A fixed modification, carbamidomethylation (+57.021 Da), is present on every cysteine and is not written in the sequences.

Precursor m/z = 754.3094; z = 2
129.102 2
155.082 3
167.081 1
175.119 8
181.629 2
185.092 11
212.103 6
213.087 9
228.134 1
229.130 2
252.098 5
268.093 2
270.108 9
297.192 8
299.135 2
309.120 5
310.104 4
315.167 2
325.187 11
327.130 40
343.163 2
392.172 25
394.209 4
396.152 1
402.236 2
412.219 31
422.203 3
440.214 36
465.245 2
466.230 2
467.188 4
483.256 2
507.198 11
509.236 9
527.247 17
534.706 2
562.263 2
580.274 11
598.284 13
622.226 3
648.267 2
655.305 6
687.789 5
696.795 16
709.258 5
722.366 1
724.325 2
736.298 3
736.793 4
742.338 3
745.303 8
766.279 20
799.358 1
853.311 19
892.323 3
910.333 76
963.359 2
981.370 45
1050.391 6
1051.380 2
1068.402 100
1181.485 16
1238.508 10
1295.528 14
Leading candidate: DPGGLSAGSGSDDGCR [0.99]
Modified residues: only the fixed ones
Intensity explained: 93%
Cleavages seen: 14 of 15
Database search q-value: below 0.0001
Peaks accounted for: y11 = 1068.40, y9 = 910.33, y10 = 981.37, b4 = 327.13, b5 = 440.21, a5 = 412.22, y3 = 392.17, y7 = 766.28, y8 = 853.31, b6 = 527.25, y15++ = 696.80, y12 = 1181.49, y14 = 1295.53, b7 = 598.28, internal-PGGL = 325.19, b7-H2O = 580.27, y4 = 507.20, a2 = 185.09, y13 = 1238.51, b2 = 213.09, b3 = 270.11, b6-H2O = 509.24, prec-H2O++ = 745.30, y1 = 175.12, b8 = 655.31, internal-PGG = 212.10, y11-H2O = 1050.39, b4-H2O = 309.12, y15-H2O++ = 687.79, y6 = 709.26, b3-H2O = 252.10, b9 = 742.34, y5 = 622.23, y9-H2O = 892.32, b5-H2O = 422.20, internal-PG = 155.08, a4 = 299.14, y11++ = 534.71, y11-NH3 = 1051.38, b9-H2O = 724.33, internal-GGLS = 315.17, y10-H2O = 963.36, y14++ = 648.27, internal-PGGLSA = 483.26, b10 = 799.36, internal-GGL = 228.13

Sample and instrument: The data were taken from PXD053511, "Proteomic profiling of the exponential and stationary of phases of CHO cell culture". Species of origin: Cricetulus griseus. Recorded for this sample: strain: CHO-K1GS (non-antibody producing); material: cell pellet; medium: CD FortiCHO with 4 mM L-glutamine; treatment: cycloheximide before harvest; dose: 100 µg/ml for 5 min; time: 96 h (exponential phase). Protein cleavage by trypsin. Spectra were recorded on Orbitrap Eclipse using HCD fragmentation.